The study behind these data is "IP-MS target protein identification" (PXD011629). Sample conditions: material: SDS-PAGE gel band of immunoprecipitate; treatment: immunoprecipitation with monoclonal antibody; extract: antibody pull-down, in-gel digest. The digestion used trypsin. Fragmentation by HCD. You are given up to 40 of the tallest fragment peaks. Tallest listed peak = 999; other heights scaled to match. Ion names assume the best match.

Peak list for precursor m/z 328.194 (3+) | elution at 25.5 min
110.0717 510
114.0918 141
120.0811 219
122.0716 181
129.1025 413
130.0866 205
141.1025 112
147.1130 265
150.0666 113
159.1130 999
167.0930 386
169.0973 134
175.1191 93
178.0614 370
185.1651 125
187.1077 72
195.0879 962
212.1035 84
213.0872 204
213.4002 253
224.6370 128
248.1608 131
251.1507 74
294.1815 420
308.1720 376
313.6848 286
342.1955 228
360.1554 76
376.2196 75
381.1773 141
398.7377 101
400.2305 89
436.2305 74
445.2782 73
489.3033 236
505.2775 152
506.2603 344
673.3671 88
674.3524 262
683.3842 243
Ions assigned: y1 +K = 147.1130, y2 +T = 248.1608, y3 +Q = 376.2196, y4 +L = 489.3033, y5²⁺ +H = 313.6848, y6 +G = 683.3842, y6²⁺ = 342.1955, y7²⁺ +I = 398.7377, b2 +SV = 187.1077, y1-H2O = 129.1025, y1-NH3 = 130.0866, b2-H2O = 169.0973, a2 = 159.1130, internal-IGH = 308.1720, internal-GHLQ = 436.2305, immonium H = 110.0717
Top candidate: SVIGHLQTK
How sure: very high, 99%
Also possible: nothing close
Mods: none
Elemental formula: C43H75N13O13
Matched intensity: 46%
Backbone bonds with an ion: 7 of 8
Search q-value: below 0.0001
Protein's organism: Homo sapiens
Observed mass: 981.560 Da
Residues whose order the peaks leave open: S1-V2